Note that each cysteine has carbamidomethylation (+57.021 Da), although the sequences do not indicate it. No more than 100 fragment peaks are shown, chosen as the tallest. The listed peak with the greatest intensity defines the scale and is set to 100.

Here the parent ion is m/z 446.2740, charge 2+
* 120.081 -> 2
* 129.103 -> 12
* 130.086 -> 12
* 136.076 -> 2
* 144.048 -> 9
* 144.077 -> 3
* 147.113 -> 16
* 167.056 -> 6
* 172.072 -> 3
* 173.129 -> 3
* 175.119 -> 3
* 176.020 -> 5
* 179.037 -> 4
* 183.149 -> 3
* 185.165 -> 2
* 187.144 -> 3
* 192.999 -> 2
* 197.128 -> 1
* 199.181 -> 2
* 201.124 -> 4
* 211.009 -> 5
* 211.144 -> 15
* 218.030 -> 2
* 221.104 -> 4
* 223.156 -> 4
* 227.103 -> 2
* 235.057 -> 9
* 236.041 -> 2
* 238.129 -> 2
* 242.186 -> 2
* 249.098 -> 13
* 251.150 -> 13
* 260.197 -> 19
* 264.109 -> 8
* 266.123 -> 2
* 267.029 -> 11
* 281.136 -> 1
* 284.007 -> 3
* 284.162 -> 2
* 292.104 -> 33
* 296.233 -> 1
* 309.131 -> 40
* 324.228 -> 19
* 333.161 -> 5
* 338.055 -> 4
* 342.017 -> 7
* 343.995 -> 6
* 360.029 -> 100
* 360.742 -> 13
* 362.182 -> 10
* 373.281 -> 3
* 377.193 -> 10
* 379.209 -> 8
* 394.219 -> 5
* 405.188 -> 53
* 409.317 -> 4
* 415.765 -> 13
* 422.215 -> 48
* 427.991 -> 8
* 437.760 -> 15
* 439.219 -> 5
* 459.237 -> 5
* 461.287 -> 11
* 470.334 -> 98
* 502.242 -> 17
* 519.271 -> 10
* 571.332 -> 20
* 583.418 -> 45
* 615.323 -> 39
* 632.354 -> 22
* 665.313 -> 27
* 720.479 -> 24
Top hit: (+43.01)-QHLPLIK [high, 90%]
Mods: carbamylation on the N-terminus | Elemental formula: C41H70N12O10 | Error: -0.4 ppm | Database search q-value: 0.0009 | Precursor neutral mass: 890.533 Da
What each peak is: y1 at 147.113 | y2 at 260.197 | y3 at 373.281 | y4 at 470.334 | y5 at 583.418 | y6 at 720.479 | y6²⁺ at 360.742 | b1 at 172.072 | b2 at 309.131 | b3 at 422.215 | b4 at 519.271 | b5 at 632.354 | y1-H2O at 129.103 | y1-NH3 at 130.086 | y2-H2O at 242.186 | b2-NH3 at 292.104 | b3-NH3 at 405.188 | b4-NH3 at 502.242 | b5-NH3 at 615.323 | a1 at 144.077 | a2 at 281.136 | a3 at 394.219 | parent-NH3²⁺ at 437.760 | internal LP-CO at 183.149 | internal LP at 211.144 | internal HL-CO at 223.156 | internal HL at 251.150 | internal LPL at 324.228 | internal HLPL at 461.287

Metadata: Origin (species): Homo sapiens. Recorded for this sample: clinical group: ovarian cancer metastasis; extract: ECM enrichment, urea solubilization, trypsin digest. The digest was prepared with trypsin. Measured on Q Exactive.